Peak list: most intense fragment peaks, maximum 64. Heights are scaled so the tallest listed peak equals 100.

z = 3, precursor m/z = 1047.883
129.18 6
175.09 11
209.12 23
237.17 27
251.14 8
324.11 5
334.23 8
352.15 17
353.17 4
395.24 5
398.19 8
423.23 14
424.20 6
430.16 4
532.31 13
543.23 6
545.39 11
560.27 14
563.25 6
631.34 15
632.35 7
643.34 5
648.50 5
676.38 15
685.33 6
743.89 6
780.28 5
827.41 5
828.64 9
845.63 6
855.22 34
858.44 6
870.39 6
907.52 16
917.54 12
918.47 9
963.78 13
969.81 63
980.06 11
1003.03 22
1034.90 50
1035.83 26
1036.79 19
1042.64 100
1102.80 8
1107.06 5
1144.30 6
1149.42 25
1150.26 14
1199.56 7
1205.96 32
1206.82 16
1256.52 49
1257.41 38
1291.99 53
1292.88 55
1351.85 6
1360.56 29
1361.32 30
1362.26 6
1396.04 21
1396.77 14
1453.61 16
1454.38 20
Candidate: HVDAHATLNDGVVVQVMGLLSNNNQALRR, probability 90%
Modified residues: none
Molecular formula: C132H221N45O42S
Explained intensity: 42%
Cleavages seen: 11 of 28
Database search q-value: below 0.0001
Protein: Ras GTPase-activating protein-binding protein 1 (G3bp1, P97855)
Residues: 79-107
Marked peaks: y1 = 175.09 | a2 = 209.12 | b2 = 237.17 | a3 = 324.11 | b3-H2O = 334.23 | b3 = 352.15 | b3 isotope = 353.17 | a4 = 395.24 | b4 = 423.23 | a5 = 532.31 | b5 = 560.27 | b6 = 631.34 | b6 isotope = 632.35 | y5 = 643.34 | y13 2+ = 743.89 | b8-H2O = 827.41 | b16 2+ = 828.64 | b8 = 845.63 | y19 2+ = 1034.90 | y21 2+ = 1149.42 | y22 2+ = 1205.96 | y23 2+ = 1256.52 | y24 2+ = 1291.99 | y25 2+ = 1360.56 | y26 2+ = 1396.04 | y27 2+ = 1453.61

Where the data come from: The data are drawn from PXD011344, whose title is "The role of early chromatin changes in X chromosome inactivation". The sample was sourced from Mus musculus. Sample conditions: strain: TX1072 female embryonic stem cell line or derived clone; material: embryonic stem cell nuclear extract; extract: anti-FLAG immunoprecipitation, on-bead digest. The proteins were cleaved with trypsin. MS/MS on Orbitrap Fusion, fragmentation by HCD. MS2 resolution: low (0.5 m/z tolerance).